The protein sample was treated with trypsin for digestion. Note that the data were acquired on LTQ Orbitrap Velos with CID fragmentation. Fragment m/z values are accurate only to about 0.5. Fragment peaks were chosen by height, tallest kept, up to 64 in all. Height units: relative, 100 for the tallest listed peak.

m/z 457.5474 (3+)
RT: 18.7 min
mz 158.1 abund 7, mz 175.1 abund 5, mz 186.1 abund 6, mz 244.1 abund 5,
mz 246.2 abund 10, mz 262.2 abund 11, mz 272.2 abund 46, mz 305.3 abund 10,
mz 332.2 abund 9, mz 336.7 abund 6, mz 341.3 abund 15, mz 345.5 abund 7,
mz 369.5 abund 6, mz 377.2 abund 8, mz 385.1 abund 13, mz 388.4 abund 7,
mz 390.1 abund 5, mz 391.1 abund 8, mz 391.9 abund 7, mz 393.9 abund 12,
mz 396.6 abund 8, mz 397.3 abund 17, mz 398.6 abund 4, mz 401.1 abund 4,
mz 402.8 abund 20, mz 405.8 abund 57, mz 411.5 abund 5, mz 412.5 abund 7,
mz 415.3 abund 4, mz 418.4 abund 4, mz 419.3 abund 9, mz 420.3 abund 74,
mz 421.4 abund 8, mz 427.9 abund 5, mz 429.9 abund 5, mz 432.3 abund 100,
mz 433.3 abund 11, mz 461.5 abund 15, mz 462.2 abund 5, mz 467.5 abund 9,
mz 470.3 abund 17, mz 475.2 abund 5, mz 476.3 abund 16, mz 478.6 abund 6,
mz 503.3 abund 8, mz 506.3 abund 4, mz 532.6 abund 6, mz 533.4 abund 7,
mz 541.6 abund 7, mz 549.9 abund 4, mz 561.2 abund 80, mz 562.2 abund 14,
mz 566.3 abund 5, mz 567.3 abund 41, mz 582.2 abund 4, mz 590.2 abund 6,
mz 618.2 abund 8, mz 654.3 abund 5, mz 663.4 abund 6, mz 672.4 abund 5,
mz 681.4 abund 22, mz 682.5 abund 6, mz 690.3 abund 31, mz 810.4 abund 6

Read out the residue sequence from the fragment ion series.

Neutral mass 1369.620 Da (precursor m/z 457.5474, 3+).

The y-ion series, read from the C-terminus, with a start of 19.018 (water plus a proton):
y1 175.1: +156.1 = R
y2 272.2: +97.1 = P
y3 432.3: +160.1 = C(+57.02)
y4 561.2: +128.9 = E
y5 690.3: +129.1 = E
Delta mass, final y ion to intact peptide (MH+): 680.3 = a gap that this step does not resolve

b fragments, read from the N-terminus, starting with one proton (1.007):
b1 420.3: +419.3 = D with the terminal +304.21
b2 567.3: +147.0 = F
b3 681.4: +114.1 = N
b4 810.4: +129.0 = E

Assigned peptide [iTRAQ8plex]-DFNEEC[Carbamidomethyl]PR, theoretical mass 1369.624 Da.

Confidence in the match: very high
Peaks accounted for: 432.3 y3, 561.2 y4, 420.3 b1, 405.8 b4(2+), 272.2 y2, 567.3 b2, 690.3 y5, 681.4 b3, 402.8 y6(2+), 470.3 b5(2+), 476.3 y7(2+), 341.3 b3(2+), 562.2 y4 13C, 393.9 y6-H2O(2+), 433.3 y3 13C, 421.4 b1 13C, 158.1 y1-NH3, 810.4 b4, 682.5 b3 13C, 663.4 b3-H2O, 175.1 y1